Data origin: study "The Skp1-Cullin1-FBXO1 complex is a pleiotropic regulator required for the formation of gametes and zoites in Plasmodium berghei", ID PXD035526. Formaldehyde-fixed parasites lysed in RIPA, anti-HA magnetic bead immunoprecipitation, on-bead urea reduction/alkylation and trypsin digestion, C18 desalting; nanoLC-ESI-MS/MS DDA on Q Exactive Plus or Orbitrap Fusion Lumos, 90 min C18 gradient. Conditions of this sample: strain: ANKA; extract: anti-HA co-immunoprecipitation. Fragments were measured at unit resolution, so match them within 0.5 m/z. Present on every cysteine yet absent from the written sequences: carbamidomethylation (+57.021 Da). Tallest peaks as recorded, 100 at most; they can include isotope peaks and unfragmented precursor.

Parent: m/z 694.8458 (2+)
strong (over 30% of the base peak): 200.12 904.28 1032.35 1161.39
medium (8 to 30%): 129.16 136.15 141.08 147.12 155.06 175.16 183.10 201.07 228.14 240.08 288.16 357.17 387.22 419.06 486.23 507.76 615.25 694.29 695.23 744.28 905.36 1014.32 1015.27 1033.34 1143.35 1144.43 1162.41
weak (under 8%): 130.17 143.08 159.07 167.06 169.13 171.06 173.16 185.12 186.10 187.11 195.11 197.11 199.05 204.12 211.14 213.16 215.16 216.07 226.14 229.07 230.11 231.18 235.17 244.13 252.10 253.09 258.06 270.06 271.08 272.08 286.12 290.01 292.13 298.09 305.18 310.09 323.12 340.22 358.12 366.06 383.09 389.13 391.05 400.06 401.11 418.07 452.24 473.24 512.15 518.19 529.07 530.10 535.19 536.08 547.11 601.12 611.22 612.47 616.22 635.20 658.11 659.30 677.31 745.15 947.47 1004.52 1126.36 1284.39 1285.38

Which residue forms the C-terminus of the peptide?
Arginine, written R.

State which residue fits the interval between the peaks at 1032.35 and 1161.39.
A gap of 129.04 fits glutamate (E), residue mass 129.04.

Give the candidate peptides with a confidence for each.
{"NIEQCEEVVLR": "confident, 99%"}

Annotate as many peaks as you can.
175.16 is y(1); 288.16 is y(2); 387.22 is y(3); 486.23 is y(4); 615.25 is y(5); 744.28 is y(6); 904.28 is y(7); 1032.35 is y(8); 1161.39 is y(9); 228.14 is b(2); 357.17 is b(3); 270.06 is y(2)-H2O; 1014.32 is y(8)-H2O; 1015.27 is y(8)-NH3; 507.76 is y(8)-H2O++; 1143.35 is y(9)-H2O; 211.14 is b(2)-NH3; 200.12 is a(2); 358.12 is b(3) iso1; 616.22 is y(5) iso1; 745.15 is y(6) iso1; 905.36 is y(7) iso1; 1033.34 is y(8) iso1; 1144.43 is y(9)-H2O iso1; 1162.41 is y(9) iso1

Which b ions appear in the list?
b2 and b3.

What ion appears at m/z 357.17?
The ion b(3) accounts for m/z 357.17: the first 3 residues (NIE), charge 1+.

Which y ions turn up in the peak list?
y1, y2, y3, y4, y5, y6, y7, y8 and y9.